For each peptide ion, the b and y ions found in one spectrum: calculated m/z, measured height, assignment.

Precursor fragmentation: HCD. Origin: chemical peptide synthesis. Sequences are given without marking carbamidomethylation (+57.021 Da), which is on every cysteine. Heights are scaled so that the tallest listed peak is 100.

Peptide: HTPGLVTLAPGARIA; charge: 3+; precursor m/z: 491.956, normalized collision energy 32
239.114	8	b2
292.679	38	y6++
303.174	2	b6++
328.198	2	y7++
353.698	13	b7++
393.188	2	b4
430.277	2	y4
435.264	1	y9++
487.299	16	y5
506.272	14	b5
584.352	100	y6
605.341	11	b6
655.389	17	y7
706.388	17	b7
768.473	4	y8
819.472	4	b8
869.520	4	y9
890.509	3	b9

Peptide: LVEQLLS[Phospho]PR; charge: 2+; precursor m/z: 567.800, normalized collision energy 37
175.119	15	y1
213.160	46	b2
272.172	100	y2
342.202	8	b3
439.170	19	y3
470.261	4	b4
552.254	9	y4
583.345	2	b5
665.338	14	y5
696.429	11	b6
793.397	2	y6
922.439	10	y7
1021.508	3	y8

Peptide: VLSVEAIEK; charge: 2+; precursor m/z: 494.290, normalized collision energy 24
213.160	41	b2
276.155	2	y2
300.192	4	b3
388.213	2	y7++
389.239	1	y3
444.755	5	y8++
460.277	3	y4
589.319	8	y5
688.388	7	y6
775.420	100	y7
888.504	9	y8

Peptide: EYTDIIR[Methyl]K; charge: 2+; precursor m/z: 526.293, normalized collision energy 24
147.113	8	y1
272.202	4	y4++
293.113	33	b2
317.230	16	y2
329.716	6	y5++
380.240	55	y6++
394.161	5	b3
430.314	36	y3
453.240	2	b7++
461.771	38	y7++
509.188	9	b4
543.398	41	y4
622.272	5	b5
658.425	44	y5
759.472	100	y6
905.473	8	b7
922.536	2	y7

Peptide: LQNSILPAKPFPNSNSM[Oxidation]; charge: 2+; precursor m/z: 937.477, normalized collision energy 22
166.053	4	y1
242.150	20	b2
253.085	13	y2
356.193	11	b3
367.128	7	y3
443.225	18	b4
454.160	6	y4
556.309	36	b5
568.203	1	y5
603.285	2	y11++
659.827	2	y12++
665.256	39	y6
669.393	45	b6
766.446	1	b7
811.438	3	b15++
816.906	6	y15++
837.483	6	b8
854.954	7	b16++
880.935	2	y16++
909.377	18	y8
965.578	5	b9
1037.472	8	y9
1108.509	2	y10
1205.562	100	y11
1209.699	17	b11
1318.646	31	y12
1420.795	3	b13
1431.730	3	y13
1507.827	2	b14
1518.762	3	y14
1621.870	2	b15
1632.805	4	y15

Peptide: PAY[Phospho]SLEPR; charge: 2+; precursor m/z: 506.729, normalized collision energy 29
169.097	27	b2
175.119	20	y1
272.172	100	y2
401.214	12	y3
412.127	22	b3
458.202	5	y7++
499.159	7	b4
514.298	6	y4
601.330	23	y5
612.243	7	b5
741.286	31	b6
844.360	65	y6
915.397	77	y7

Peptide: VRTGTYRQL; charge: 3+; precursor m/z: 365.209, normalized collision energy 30
132.102	29	y1
207.627	5	b4++
256.177	24	b2
258.150	5	b5++
260.160	8	y2
357.224	39	b3
414.246	85	b4
416.262	94	y3
417.733	100	b7++
481.762	55	b8++
497.775	32	y8++
515.294	44	b5
579.325	98	y4
678.357	5	b6
680.373	8	y5

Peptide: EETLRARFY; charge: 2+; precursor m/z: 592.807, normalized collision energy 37
182.081	86	y1
259.092	50	b2
329.150	32	y2
428.735	100	b7++
463.764	54	y7++
485.251	18	y3
502.270	39	b8++
528.285	43	y8++
556.288	82	y4
629.325	21	b5

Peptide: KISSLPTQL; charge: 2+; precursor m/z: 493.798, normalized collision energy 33
132.102	35	y1
242.186	7	b2
260.160	15	y2
313.697	3	b6++
329.218	6	b3
361.208	4	y3
364.221	7	b7++
416.250	6	b4
428.250	2	b8++
458.261	23	y4
529.334	100	b5
571.345	3	y5
626.387	5	b6
727.435	21	b7
745.409	3	y7
855.493	11	b8

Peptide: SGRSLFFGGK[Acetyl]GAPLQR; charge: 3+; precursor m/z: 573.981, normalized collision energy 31
175.119	7	y1
257.161	18	y4++
301.162	2	b3
303.178	4	y2
388.194	1	b4
406.243	6	y7++
416.262	4	y3
434.754	1	y8++
501.278	5	b5
513.314	71	y4
540.285	3	b10++
568.796	4	b11++
584.352	14	y5
610.333	1	y11++
641.373	100	y6
648.346	20	b6
795.415	14	b7
811.478	7	y7
852.436	13	b8
868.500	8	y8
909.458	12	b9
925.521	14	y9
1072.590	2	y10
1079.563	3	b10
1136.585	4	b11
1207.622	5	b12

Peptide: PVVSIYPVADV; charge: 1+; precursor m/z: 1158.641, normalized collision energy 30
197.128	84	b2
296.197	79	b3
383.229	51	b4
496.313	29	b5
500.271	100	y5
659.376	39	b6
663.335	66	y6

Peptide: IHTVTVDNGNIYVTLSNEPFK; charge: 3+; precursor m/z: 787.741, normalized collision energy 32
147.113	30	y1
251.150	32	b2
294.181	19	y2
352.198	13	b3
391.234	76	y3
451.266	10	b4
469.241	11	b9++
520.277	8	y4
526.262	18	b10++
552.314	10	b5
582.804	9	b11++
634.320	9	y5
651.382	17	b6
721.352	78	y6
766.409	18	b7
834.436	41	y7
880.452	8	b8
921.473	8	b17++
935.483	100	y8
937.474	22	b9
1005.513	10	y18++
1034.552	70	y9
1051.517	84	b10
1164.601	43	b11
1197.615	50	y10
1310.699	7	y11
1327.664	9	b12